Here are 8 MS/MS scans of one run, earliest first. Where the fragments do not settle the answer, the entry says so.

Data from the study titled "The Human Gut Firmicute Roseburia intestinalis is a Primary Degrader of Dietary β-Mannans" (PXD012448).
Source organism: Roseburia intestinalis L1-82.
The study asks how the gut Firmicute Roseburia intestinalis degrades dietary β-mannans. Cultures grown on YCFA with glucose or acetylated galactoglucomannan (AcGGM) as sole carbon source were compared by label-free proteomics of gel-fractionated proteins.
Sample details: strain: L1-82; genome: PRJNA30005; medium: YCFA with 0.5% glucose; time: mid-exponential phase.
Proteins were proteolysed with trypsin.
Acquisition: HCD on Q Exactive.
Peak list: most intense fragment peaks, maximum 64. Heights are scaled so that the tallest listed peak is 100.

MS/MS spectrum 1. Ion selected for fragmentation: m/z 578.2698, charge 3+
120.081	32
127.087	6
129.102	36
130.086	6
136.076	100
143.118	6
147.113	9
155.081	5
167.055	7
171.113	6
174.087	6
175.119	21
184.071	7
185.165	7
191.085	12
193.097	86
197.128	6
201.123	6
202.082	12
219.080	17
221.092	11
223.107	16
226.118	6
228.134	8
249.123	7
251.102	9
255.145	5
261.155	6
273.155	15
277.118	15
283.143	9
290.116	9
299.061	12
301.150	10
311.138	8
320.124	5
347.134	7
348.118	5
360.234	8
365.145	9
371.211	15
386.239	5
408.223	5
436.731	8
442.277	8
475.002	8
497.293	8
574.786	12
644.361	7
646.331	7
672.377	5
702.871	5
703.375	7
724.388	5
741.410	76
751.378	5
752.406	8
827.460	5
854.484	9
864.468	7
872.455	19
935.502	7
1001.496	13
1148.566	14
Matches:
- GYNSYFEMPFHK(cam)R: 0.90
Modifications: carbamidomethylation on K12; Residues whose order the peaks leave open: G1-Y2, N3-Y5
Peak labels:
imm. F	120.08
imm. Y	136.08
NS-CO internal	174.09
y(1)	175.12
NS-H2O internal	184.07
a(2)	193.10
NS internal	202.08
b(2)	221.09
SY-CO internal	223.11
FE-CO internal	249.12
SY internal	251.10
FE internal	277.12
YF-CO internal	283.14
YF internal	311.14
YNS-H2O internal	347.13
y(2)	360.23
YNS internal	365.15
y(5)^2+	371.21
y(6)^2+	436.73
y(3)	497.29
y(8)^2+	574.79
y(4)	644.36
y(5)-NH3	724.39
y(5)	741.41
y(6)	872.46
y(7)	1001.50
y(8)	1148.57

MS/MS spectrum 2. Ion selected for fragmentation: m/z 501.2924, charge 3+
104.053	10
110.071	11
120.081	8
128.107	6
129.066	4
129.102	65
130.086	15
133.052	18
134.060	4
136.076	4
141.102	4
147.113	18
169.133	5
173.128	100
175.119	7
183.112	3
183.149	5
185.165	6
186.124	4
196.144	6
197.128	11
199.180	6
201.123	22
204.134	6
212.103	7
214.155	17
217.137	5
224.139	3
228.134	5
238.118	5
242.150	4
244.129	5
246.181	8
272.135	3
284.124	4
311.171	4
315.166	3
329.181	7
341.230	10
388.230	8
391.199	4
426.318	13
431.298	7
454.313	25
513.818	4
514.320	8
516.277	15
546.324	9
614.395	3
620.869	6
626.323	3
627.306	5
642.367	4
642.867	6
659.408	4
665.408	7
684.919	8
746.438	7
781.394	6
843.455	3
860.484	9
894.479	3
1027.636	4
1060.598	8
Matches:
- TVQISLNSIDK(cam)VK: 0.75
- none of these: 0.25
Peak labels:
y(1)-H2O	129.10
y(1)-NH3	130.09
y(1)	147.11
a(2)	173.13
b(2)-H2O	183.11
b(2)	201.12
y(2)	246.18
b(3)-H2O	311.17
SLN internal	315.17
b(3)	329.18
y(3)	431.30
y(4)	546.32
y(11)-H2O^2+	642.37
y(11)-NH3^2+	642.87
y(5)	659.41
y(6)	746.44
b(8)	843.46
y(7)	860.48
y(9)	1060.60

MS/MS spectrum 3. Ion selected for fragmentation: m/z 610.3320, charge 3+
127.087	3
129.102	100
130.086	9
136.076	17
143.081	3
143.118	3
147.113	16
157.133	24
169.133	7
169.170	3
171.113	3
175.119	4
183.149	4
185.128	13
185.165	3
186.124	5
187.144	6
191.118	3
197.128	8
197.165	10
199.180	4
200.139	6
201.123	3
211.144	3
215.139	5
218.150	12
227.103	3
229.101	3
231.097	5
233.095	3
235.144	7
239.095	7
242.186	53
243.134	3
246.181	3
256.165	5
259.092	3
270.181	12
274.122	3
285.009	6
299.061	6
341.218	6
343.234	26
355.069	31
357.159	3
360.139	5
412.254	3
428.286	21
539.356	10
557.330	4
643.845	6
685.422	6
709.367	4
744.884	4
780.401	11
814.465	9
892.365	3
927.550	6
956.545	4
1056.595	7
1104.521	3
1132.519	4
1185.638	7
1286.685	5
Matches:
- (cam)-VIAAMTEEIEKEPLAK: 0.70
- none of these: 0.30
Peak labels:
a(1)	129.10
y(1)-NH3	130.09
AA internal	143.08
y(1)	147.11
IA-CO internal	157.13
PL-CO internal	183.15
IA internal	185.13
y(2)-H2O	200.14
y(2)-NH3	201.12
PL internal	211.14
EI-CO internal	215.14
y(2)	218.15
EP internal	227.10
TE internal	231.10
MT internal	233.10
a(2)	242.19
EI internal	243.13
IAA internal	256.17
EE internal	259.09
b(2)	270.18
AAM internal	274.12
b(3)	341.22
TEE internal	360.14
b(4)	412.25
y(4)	428.29
y(5)	557.33
y(11)^2+	643.85
y(6)	685.42
y(12)^2+	709.37
y(13)^2+	744.88
y(14)^2+	780.40
y(7)	814.47
y(8)	927.55
y(9)	1056.60
y(10)	1185.64
y(11)	1286.69

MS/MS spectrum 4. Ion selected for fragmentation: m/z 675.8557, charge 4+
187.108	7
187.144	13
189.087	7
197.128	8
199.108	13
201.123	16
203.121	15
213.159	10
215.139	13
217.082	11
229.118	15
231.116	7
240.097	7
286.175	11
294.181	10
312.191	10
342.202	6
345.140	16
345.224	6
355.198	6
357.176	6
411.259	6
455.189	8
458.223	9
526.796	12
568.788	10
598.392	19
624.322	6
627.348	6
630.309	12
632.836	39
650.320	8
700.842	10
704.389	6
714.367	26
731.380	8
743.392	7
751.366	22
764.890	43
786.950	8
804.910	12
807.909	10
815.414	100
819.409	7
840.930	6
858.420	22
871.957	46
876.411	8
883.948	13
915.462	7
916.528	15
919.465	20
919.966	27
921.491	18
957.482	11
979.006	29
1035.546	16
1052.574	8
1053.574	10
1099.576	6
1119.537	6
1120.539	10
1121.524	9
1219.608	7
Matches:
- TALSEQIDVITTYPDREYTSLRK isolated at M+1: 0.98
Modifications: none; Protein: Aminotransferase (cobD_2, C7GCU0); Position in protein: 45-67; Residues whose order the peaks leave open: T1-L3, S4-E5, P14-D15, R16-K23
Peak labels:
IT-CO internal	187.14
TS internal	189.09
IT-H2O internal	197.13
LS internal	201.12
VI internal	213.16
IT internal	215.14
SE internal	217.08
ID internal	229.12
b(3)	286.18
y(5)-NH3^2+	294.18
SEQ internal	345.14
b(4)-H2O	355.20
QID internal	357.18
LSEQ internal	458.22
y(8)^2+	526.80
y(10)-NH3^2+	624.32
b(6)	630.31
y(10)^2+	632.84
y(11)^2+	714.37
b(7)	743.39
y(12)^2+	764.89
y(13)^2+	815.41
b(8)	858.42
y(14)^2+	871.96
y(15)^2+	921.49
b(9)	957.48
y(16)^2+	979.01
y(17)^2+	1035.55
y(8)	1052.57
y(8) iso1	1053.57
y(18)^2+	1099.58

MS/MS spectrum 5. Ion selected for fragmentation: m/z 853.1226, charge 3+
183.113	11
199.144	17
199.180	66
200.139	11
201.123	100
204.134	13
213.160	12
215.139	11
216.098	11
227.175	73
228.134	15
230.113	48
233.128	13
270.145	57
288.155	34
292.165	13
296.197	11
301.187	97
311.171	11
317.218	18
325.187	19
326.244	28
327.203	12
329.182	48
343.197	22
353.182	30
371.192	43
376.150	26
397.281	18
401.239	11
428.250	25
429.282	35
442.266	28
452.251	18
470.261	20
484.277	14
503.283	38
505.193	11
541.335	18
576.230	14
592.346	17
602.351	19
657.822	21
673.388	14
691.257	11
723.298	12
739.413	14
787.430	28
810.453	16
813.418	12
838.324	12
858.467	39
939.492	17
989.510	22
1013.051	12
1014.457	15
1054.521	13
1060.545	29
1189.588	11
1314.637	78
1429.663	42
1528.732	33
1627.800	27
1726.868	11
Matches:
- TVSTVLTQVVVDPYDEAFYKPGK isolated at M+1: 0.98
Modifications: none; Residues whose order the peaks leave open: T1-V2, T4-Q8, P13-Y14, G22-K23
Peak labels:
b(2)-H2O	183.11
VV internal	199.14
QV-CO internal	200.14
b(2)	201.12
y(2)	204.13
VL internal	213.16
LT internal	215.14
QV internal	228.13
TQ internal	230.11
b(3)-H2O	270.15
b(3)	288.16
YK internal	292.17
y(3)	301.19
TQV-H2O internal	311.17
LTQ-H2O internal	325.19
QVV internal	327.20
TQV internal	329.18
LTQ internal	343.20
b(4)-H2O	371.19
DPY internal	376.15
STVL internal	401.24
TQVV internal	428.25
y(4)	429.28
VLTQ internal	442.27
b(5)-H2O	470.26
PYDE internal	505.19
PYDEA internal	576.23
y(5)	592.35
y(11)^2+	657.82
PYDEAF internal	723.30
y(6)	739.41
y(7)	810.45
y(8)	939.49
y(9)	1054.52
y(11)	1314.64
y(12)	1429.66
y(13)	1528.73
y(14)	1627.80
y(15)	1726.87

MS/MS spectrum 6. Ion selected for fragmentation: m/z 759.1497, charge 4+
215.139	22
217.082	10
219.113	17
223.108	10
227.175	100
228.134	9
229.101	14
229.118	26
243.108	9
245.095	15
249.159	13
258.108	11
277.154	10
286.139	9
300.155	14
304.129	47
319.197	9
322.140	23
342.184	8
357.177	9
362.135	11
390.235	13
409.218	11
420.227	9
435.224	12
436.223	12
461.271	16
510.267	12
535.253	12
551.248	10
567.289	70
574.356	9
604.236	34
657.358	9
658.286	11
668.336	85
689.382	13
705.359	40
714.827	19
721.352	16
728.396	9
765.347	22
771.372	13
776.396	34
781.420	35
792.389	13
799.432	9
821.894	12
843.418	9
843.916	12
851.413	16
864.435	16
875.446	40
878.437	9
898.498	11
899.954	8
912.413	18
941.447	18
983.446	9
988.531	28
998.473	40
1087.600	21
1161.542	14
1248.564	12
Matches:
- ESYGNALAELGKEKEN(deam)LVVLDADLAAATK: 0.50
- ESYGNALAELGKEKENLVVLDADLAAATK isolated at M+1: 0.35
Peak labels, taking the likeliest candidate:
b(2)	217.08
y(3)	319.20
b(3)-H2O	362.14
y(4)	390.24
y(5)	461.27
y(6)	574.36
b(6)-H2O	604.24
y(7)	689.38
y(9)	875.45
y(10)	988.53
y(11)	1087.60

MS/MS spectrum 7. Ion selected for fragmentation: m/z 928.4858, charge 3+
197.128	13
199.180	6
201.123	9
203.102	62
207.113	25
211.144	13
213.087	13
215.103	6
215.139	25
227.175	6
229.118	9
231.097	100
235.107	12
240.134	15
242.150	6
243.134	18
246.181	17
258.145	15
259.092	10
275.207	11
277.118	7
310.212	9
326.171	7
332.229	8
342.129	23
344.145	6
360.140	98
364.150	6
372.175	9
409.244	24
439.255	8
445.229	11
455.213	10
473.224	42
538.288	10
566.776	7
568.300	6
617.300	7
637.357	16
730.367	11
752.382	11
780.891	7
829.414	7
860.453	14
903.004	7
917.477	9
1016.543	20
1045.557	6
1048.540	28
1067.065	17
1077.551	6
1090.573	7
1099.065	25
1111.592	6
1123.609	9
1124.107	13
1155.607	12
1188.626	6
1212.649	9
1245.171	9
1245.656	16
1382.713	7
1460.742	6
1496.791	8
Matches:
- TEELITPILDRM(ox)NFELVDVEYVK isolated at M+1: 0.99
Modifications: oxidation on M12; Residues whose order the peaks leave open: T1-E2, P7-D10, R11-V17, V22-K23
Peak labels:
IT-H2O internal	197.13
LI-CO internal	199.18
LD-CO internal	201.12
a(2)	203.10
PI internal	211.14
b(2)-H2O	213.09
VD internal	215.10
IT internal	215.14
LI internal	227.18
LD internal	229.12
b(2)	231.10
EL internal	243.13
y(2)	246.18
EE internal	259.09
FE internal	277.12
b(3)-H2O	342.13
DVE internal	344.15
b(3)	360.14
EEL internal	372.18
y(3)	409.24
PILD internal	439.26
a(4)	445.23
b(4)-H2O	455.21
b(4)	473.22
y(4)	538.29
b(5)-H2O	568.30
y(5)	637.36
y(6)	752.38
y(13)^2+	829.41
y(17)-CH4SO^2+	1016.54
y(17)^2+	1048.54
y(18)-CH4SO^2+	1067.07
y(18)^2+	1099.07
y(19)-CH4SO^2+	1123.61
y(19)-CH4SO^2+ iso1	1124.11
y(19)^2+	1155.61

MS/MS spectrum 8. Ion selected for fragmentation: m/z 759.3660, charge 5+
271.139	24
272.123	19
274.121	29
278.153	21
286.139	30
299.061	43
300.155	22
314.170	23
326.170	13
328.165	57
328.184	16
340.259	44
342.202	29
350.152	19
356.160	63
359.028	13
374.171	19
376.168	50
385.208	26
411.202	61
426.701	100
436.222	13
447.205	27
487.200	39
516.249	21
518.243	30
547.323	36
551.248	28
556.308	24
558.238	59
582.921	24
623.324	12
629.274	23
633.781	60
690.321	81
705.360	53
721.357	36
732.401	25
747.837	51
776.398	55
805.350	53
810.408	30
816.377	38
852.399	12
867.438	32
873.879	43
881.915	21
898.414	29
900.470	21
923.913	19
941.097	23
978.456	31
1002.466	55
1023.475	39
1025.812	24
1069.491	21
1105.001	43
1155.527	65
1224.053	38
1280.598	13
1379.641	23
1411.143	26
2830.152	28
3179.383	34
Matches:
- VIEPFMAAIEMIHTYSLVHDDLPAMDNDEYRR isolated at M+1: 0.99
Modifications: none; Protein: Farnesyl diphosphate synthase (RIL182_01733, C7GCD1); Position in protein: 65-96; Residues whose order the peaks leave open: V1-E3, P4-F5, I9-M11, S16-V18, P23-D26, N27-D28, E29-R32
Peak labels:
MAA internal	274.12
AIE internal	314.17
DLP internal	326.17
b(3)	342.20
FMA internal	350.15
EPF-H2O internal	356.16
EPF internal	374.17
PFM internal	376.17
AAIE internal	385.21
y(6)^2+	426.70
PFMA internal	447.21
PFMAA internal	518.24
y(14)^3+	582.92
y(4)	623.32
y(10)^2+	633.78
y(11)^2+	690.32
y(12)^2+	747.84
y(13)^2+	805.35
y(20)^3+	816.38
y(6)	852.40
y(14)^2+	873.88
y(24)^3+	978.46
y(17)^2+	1023.48
y(26)^3+	1025.81
y(27)^3+	1069.49
y(18)^2+	1105.00
y(19)^2+	1155.53
y(20)^2+	1224.05
y(21)^2+	1280.60
y(11)	1379.64